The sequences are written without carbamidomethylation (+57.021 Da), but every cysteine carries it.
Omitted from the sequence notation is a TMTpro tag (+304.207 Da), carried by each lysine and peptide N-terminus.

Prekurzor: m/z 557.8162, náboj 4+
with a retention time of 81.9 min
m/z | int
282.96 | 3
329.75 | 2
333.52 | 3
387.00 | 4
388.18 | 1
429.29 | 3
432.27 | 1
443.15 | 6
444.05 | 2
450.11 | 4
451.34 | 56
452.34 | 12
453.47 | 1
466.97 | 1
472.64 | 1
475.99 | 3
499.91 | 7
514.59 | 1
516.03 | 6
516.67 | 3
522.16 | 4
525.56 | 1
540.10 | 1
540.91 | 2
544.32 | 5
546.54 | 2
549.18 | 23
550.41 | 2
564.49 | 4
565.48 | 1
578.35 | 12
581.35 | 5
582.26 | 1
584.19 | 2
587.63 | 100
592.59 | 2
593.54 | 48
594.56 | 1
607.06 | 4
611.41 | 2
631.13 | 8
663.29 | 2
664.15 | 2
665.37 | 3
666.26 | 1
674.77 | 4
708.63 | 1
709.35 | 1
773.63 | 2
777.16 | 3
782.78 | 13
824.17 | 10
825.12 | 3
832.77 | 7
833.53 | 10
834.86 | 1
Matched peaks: 451.34 (y1) | 452.34 (y1+i) | 564.49 (y2) | 565.48 (y2+i) | 581.35 (b7(2+)) | 631.13 (b8(2+)) | 782.78 (b11(2+)) | 824.17 (b12-18(2+))
Top candidate: HSENILYVSSETIK
P(correct): 0.99
Close rivals: nothing close
Precursor error: +0.5 ppm
Source protein: Glycine N-acyltransferase (Glyat, Q91XE0)
Measured neutral mass: 2227.236 Da

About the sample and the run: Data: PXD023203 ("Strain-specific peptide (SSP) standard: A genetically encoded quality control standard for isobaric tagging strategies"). Derived from Mus musculus. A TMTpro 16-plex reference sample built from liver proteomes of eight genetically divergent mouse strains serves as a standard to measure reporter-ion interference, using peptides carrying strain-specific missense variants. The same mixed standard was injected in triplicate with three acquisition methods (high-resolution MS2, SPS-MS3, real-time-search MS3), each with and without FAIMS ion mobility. Digestion was done with trypsin. Acquisition details: instrument Orbitrap Eclipse, fragmentation CID. Low-resolution MS/MS; allow 0.5 m/z on fragment masses.